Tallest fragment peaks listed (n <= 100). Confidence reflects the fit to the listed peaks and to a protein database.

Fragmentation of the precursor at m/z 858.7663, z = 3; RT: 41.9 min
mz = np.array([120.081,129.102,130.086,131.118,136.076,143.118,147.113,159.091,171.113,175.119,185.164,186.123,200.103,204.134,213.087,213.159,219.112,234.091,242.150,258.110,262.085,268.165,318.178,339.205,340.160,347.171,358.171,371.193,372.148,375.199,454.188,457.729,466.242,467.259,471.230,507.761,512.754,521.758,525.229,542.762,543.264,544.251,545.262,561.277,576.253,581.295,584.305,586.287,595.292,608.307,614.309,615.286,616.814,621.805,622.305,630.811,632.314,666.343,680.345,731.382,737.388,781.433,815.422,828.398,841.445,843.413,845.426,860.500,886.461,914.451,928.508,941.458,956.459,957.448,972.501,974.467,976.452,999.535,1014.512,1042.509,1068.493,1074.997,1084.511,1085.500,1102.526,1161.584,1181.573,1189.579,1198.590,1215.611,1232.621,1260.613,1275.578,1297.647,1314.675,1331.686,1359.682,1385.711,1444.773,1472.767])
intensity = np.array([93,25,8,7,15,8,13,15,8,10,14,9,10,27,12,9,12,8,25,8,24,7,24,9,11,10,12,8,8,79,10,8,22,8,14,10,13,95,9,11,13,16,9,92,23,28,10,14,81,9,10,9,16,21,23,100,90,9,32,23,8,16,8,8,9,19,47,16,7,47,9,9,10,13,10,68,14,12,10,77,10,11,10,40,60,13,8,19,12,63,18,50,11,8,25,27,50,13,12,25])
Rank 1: TC(+57.02)GTRPGLAQFAVLQENVAWGNGK [confident]
Mods: carbamidomethylation on C2; Cleavages seen: 18 of 23; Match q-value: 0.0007
What each peak is:
147.11  y1
204.13  y2
318.18  y3
375.20  y4
561.28  y5
632.31  y6
731.38  y7
845.43  y8
974.47  y9
1102.53  y10
1215.61  y11
608.31  y11²⁺
1314.68  y12
1385.71  y13
262.09  b2
576.25  b5
843.41  b8
914.45  b9
457.73  b9²⁺
1042.51  b10
521.76  b10²⁺
1189.58  b11
595.29  b11²⁺
1260.61  b12
630.81  b12²⁺
1359.68  b13
680.35  b13²⁺
1472.77  b14
129.10  y1-H2O
130.09  y1-NH3
186.12  y2-H2O
358.17  y4-NH3
544.25  y5-NH3
615.29  y6-NH3
828.40  y8-NH3
956.46  y9-H2O
957.45  y9-NH3
1084.51  y10-H2O
1085.50  y10-NH3
542.76  y10-H2O²⁺
1198.59  y11-NH3
1297.65  y12-NH3
512.75  b10-H2O²⁺
586.29  b11-H2O²⁺
621.81  b12-H2O²⁺
234.09  a2
815.42  a8
886.46  a9
1014.51  a10
1161.58  a11
1232.62  a12
1331.69  a13
1444.77  a14
143.12  internal-GL-CO
171.11  internal-GL
185.16  internal-VL-CO
200.10  internal-AQ
213.16  internal-VL
219.11  internal-FA
242.15  internal-LQ
258.11  internal-QE
268.17  internal-PGL
339.21  internal-PGLA
347.17  internal-AQF
371.19  internal-LQE
372.15  internal-QEN
467.26  internal-PGLAQ
120.08  F immonium
159.09  W immonium
543.26  y10-H2O²⁺ isotope
622.31  b12-H2O²⁺ isotope

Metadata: Proteolysis: trypsin. The instrument was Q Exactive HF, and the fragmentation method was HCD.